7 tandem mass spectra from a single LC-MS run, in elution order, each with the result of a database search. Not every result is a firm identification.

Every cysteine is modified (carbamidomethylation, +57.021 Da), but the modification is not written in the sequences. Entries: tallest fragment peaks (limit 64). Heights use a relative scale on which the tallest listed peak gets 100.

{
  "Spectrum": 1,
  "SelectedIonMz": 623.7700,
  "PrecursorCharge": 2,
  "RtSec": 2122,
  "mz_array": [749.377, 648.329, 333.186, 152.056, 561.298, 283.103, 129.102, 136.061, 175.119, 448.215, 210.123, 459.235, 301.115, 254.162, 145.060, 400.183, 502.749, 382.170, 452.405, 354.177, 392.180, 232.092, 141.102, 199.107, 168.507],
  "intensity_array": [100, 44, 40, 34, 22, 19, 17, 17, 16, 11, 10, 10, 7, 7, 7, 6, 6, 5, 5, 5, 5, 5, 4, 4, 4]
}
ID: SGSS[Phospho]VTSLDGTR 95% / SGS[Phospho]SVTSLDGTR 5%
Modified residues: phosphorylation on S4
Explained intensity: 67%
Bond coverage: 8 of 11
Neutral mass: 1245.525 Da
Peaks accounted for for the first candidate: y7+ = 749.38, y6+ = 648.33, y3+ = 333.19, y5+ = 561.30, y1+ = 175.12, y4+ = 448.22, y9-H3PO4++ = 459.24, b4-H3PO4+ = 301.12, b2+ = 145.06, b5-H3PO4+ = 400.18, y10-H3PO4++ = 502.75, b3+ = 232.09

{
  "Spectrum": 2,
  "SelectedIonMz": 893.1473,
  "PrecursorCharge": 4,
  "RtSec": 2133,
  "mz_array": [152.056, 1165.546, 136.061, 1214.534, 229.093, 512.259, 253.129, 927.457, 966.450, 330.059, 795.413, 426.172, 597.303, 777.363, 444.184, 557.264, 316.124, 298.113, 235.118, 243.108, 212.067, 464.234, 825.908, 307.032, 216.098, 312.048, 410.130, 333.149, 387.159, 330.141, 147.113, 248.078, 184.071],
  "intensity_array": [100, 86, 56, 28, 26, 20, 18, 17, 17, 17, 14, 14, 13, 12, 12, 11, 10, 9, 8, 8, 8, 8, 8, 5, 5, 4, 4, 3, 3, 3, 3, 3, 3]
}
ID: NNSQIASGQNQPQAAAGSHQLSMGQPHNAAGPS[Phospho]PH 60%
Neutral mass: 3568.560 Da
Peaks accounted for: y24-H3PO4++ = 1165.55, y24++ = 1214.53, b2+ = 229.09, y2+ = 253.13, y10-H3PO4+ = 966.45, b4-H2O+ = 426.17, b4+ = 444.18, b5+ = 557.26, b3+ = 316.12, b3-H2O+ = 298.11, y2-H2O+ = 235.12, internal-QN = 243.11, b2-NH3+ = 212.07, internal-SQ = 216.10, internal-SGQN = 387.16, internal-NSQ = 330.14

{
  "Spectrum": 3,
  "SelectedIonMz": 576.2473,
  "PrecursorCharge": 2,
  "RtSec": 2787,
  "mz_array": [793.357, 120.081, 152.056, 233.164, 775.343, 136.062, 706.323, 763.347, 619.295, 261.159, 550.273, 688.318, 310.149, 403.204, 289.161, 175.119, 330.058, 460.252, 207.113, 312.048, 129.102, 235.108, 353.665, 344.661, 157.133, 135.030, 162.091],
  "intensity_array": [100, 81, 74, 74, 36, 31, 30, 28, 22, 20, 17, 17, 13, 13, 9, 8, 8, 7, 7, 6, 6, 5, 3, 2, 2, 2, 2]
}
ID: LFSSS[Phospho]FNGGR 90% / LFSS[Phospho]SFNGGR 10%
Modified residues: phosphorylation on S5
Explained intensity: 65%
Bond coverage: 5 of 9
Neutral mass: 1150.480 Da
Peaks accounted for for the first candidate: y8-H3PO4+ = 793.36, Imm-F = 120.08, a2+ = 233.16, y7-H3PO4+ = 706.32, y6-H3PO4+ = 619.30, b2+ = 261.16, y5+ = 550.27, y6-H3PO4++ = 310.15, y4+ = 403.20, y3+ = 289.16, y1+ = 175.12, internal-FS-CO = 207.11, internal-FS = 235.11, y7-H3PO4++ = 353.67

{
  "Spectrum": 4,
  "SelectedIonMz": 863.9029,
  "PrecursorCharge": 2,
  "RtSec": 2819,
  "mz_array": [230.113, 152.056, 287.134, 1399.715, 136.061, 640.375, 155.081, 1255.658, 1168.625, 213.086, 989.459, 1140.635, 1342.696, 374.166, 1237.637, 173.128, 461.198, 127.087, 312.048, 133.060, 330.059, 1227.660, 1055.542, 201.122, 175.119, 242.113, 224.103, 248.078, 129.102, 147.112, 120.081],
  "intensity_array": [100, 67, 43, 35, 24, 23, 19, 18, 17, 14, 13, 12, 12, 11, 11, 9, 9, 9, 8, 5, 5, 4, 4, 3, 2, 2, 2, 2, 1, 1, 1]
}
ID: SIS[Phospho]LTRPGSSSLSSGPN 55% / SISLT[Phospho]RPGSSSLSSGPN 20% / S[Phospho]ISLTRPGSSSLSSGPN 5% / SISLTRPGS[Phospho]SSLSSGPN 5%
Neutral mass: 1725.791 Da
Peaks accounted for for the first candidate: y2+ = 230.11, y3+ = 287.13, b15-H3PO4+ = 1399.72, b6-H3PO4+ = 640.38, internal-PG = 155.08, b13-H3PO4+ = 1255.66, b12-H3PO4+ = 1168.63, y2-NH3+ = 213.09, y11+ = 989.46, b14-H3PO4+ = 1342.70, y4+ = 374.17, a2+ = 173.13, y5+ = 461.20, internal-PG-CO = 127.09, y1+ = 133.06, b11-H3PO4+ = 1055.54, b2+ = 201.12, internal-PGS = 242.11, internal-PGS-H2O = 224.10

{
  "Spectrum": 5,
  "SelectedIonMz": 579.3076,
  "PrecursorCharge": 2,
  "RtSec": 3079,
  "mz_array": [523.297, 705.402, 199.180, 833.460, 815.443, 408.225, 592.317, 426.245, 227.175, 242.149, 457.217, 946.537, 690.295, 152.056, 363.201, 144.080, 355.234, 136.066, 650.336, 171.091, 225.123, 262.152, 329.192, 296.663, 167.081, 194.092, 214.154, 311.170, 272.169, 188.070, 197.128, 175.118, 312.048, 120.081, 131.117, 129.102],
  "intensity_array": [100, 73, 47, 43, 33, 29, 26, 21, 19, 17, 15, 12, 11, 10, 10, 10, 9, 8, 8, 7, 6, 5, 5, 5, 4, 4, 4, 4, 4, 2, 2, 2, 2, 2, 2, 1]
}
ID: ILQLS[Phospho]PPGPR 99%
Modified residues: phosphorylation on S5
Explained intensity: 74%
Bond coverage: 8 of 9
Neutral mass: 1156.601 Da
Peaks accounted for: y5+ = 523.30, y7-H3PO4+ = 705.40, a2+ = 199.18, y8-H3PO4+ = 833.46, y6-H3PO4+ = 592.32, y4+ = 426.25, b2+ = 227.18, internal-LQ = 242.15, y8-H2O++ = 457.22, y9-H3PO4+ = 946.54, y6+ = 690.30, b3+ = 355.23, y5++ = 262.15, y3+ = 329.19, y6-H3PO4++ = 296.66, internal-LQ-CO = 214.15, y2+ = 272.17, y1+ = 175.12

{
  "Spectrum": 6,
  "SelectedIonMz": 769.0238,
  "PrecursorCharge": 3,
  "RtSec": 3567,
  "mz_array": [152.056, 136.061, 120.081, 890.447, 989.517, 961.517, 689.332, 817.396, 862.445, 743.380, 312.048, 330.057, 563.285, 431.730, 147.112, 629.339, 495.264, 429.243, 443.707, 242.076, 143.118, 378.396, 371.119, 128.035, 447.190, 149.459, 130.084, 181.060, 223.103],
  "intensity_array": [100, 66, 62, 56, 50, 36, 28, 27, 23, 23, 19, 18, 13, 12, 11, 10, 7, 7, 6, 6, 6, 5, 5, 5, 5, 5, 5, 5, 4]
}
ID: IFRPDNFVFGQS[Phospho]GAGNNWAK 90%
Modified residues: phosphorylation on S12
Explained intensity: 51%
Bond coverage: 7 of 19
Neutral mass: 2304.050 Da
Peaks accounted for: Imm-F = 120.08, b7+ = 890.45, b8+ = 989.52, a8+ = 961.52, y6+ = 689.33, y8+ = 817.40, b6+ = 743.38, y1+ = 147.11, b5+ = 629.34, b8++ = 495.26, y9-H3PO4++ = 443.71, y1-NH3+ = 130.08

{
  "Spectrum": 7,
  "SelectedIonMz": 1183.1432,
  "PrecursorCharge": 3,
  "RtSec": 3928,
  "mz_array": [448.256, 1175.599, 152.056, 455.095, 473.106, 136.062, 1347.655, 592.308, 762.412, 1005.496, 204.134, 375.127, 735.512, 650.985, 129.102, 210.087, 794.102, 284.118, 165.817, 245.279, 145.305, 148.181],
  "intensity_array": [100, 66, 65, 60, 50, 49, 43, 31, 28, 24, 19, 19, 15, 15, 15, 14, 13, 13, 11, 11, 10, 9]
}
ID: ASS[Phospho]TGTESS[Phospho]DDFEERDPDLGDGLENGLGSPFGK picked at isotope +1 5% / AS[Phospho]STGTESS[Phospho]DDFEERDPDLGDGLENGLGSPFGK picked at isotope +1 5% / ASS[Phospho]TGTES[Phospho]SDDFEERDPDLGDGLENGLGSPFGK picked at isotope +1 5% / AS[Phospho]STGTES[Phospho]SDDFEERDPDLGDGLENGLGSPFGK picked at isotope +1 5%
Neutral mass: 3546.408 Da (M+1 peak)
Peaks accounted for for the first candidate: y4+ = 448.26, y12+ = 1175.60, y14+ = 1347.66, y6+ = 592.31, y8+ = 762.41, y10+ = 1005.50, y2+ = 204.13, y1-H2O+ = 129.10

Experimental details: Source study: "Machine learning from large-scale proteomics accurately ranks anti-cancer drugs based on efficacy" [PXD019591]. Organism of origin: Homo sapiens. Conditions of this sample: material: cancer cell line. Digestion: trypsin. Recorded on Q Exactive Plus.